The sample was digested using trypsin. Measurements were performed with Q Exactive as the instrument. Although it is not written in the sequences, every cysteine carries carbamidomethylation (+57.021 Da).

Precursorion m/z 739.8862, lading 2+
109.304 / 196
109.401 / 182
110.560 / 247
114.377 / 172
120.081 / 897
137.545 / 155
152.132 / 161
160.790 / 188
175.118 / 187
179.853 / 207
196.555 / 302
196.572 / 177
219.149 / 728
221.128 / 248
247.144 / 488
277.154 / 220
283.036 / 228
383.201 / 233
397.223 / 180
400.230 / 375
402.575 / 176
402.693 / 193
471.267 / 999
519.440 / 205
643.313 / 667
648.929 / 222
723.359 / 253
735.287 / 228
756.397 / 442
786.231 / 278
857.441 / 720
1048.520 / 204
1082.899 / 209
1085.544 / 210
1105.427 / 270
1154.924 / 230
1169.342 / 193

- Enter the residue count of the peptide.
  14 residues in total.

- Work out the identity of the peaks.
  175.118 = y1; 400.230 = y4; 471.267 = y5; 643.313 = y7; 756.397 = y8; 857.441 = y9; 1085.544 = y11; 247.144 = b2; 723.359 = b6; 383.201 = y4-NH3; 219.149 = a2; 120.081 = immonium F

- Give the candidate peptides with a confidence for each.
  VFFDITIGDAPAGR
Estimated confidence: secure

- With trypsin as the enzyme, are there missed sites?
  No.

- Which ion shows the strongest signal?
  Peak m/z 471.267 -> y5: the last 5 residues (APAGR), charge 1+.

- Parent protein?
  Peptidyl-prolyl cis-trans isomerase (LOC115592636, A0A671YKH6), residues 6 to 19.

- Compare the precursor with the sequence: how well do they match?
  The error is +0.9 ppm, given a calculated m/z of 739.8855.